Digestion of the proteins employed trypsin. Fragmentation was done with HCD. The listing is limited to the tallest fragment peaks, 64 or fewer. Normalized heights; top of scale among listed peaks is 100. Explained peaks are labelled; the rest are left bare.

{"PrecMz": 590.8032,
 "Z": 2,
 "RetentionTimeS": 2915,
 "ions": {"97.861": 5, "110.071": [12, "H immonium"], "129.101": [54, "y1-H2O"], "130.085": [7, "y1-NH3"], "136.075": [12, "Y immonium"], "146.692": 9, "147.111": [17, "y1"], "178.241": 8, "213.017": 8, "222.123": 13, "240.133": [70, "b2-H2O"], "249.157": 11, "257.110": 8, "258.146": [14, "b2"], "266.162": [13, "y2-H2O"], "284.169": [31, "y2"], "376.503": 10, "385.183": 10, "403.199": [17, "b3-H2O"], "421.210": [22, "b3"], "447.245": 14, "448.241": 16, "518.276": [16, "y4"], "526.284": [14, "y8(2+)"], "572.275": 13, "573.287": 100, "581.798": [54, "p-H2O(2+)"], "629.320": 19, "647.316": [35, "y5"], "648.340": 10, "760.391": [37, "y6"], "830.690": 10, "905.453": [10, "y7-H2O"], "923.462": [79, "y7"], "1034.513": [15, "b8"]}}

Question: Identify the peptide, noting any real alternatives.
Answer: EKYIEAYHK
Confidence in the match: confident

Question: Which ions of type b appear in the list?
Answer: b2, b3 and b8.

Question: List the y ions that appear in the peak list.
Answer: y1, y2, y4, y5, y6, y7 and y8.

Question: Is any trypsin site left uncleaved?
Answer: Cleavage did not occur after K2; the total is 1.